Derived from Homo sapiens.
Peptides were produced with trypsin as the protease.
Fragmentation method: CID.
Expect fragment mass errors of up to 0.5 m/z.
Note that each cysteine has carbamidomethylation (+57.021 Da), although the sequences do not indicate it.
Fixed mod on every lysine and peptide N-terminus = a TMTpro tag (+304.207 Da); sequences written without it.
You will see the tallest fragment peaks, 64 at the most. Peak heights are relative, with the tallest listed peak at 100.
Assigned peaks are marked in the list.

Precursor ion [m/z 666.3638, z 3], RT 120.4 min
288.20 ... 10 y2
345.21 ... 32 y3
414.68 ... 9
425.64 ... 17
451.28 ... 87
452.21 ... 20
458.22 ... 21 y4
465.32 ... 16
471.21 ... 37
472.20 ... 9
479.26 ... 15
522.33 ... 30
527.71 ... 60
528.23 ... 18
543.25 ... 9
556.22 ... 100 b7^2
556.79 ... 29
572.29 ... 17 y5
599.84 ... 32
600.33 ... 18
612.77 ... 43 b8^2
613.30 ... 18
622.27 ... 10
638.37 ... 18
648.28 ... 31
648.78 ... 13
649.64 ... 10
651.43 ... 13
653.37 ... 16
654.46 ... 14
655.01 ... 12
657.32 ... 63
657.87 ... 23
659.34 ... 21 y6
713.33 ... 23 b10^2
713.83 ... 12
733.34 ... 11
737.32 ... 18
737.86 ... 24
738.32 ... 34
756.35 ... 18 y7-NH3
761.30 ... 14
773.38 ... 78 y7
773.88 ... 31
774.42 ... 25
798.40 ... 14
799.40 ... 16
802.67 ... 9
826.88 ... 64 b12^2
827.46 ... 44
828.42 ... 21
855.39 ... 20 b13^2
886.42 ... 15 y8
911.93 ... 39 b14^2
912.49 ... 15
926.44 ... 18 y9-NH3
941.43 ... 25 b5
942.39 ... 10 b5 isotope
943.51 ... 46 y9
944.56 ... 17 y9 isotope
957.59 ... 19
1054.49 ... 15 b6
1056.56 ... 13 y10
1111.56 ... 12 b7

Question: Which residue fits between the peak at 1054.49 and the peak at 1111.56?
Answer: Gap 57.07: glycine (G), residue mass 57.02.

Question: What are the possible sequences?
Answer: SFECLLGLNSNIGIR
Assignment confidence: firm

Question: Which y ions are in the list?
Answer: y2, y3, y4, y5, y6, y7, y8, y9 and y10.

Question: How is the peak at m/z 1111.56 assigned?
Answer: What appears at m/z 1111.56 is b7, namely the first 7 residues (SFECLLG), charge 1+.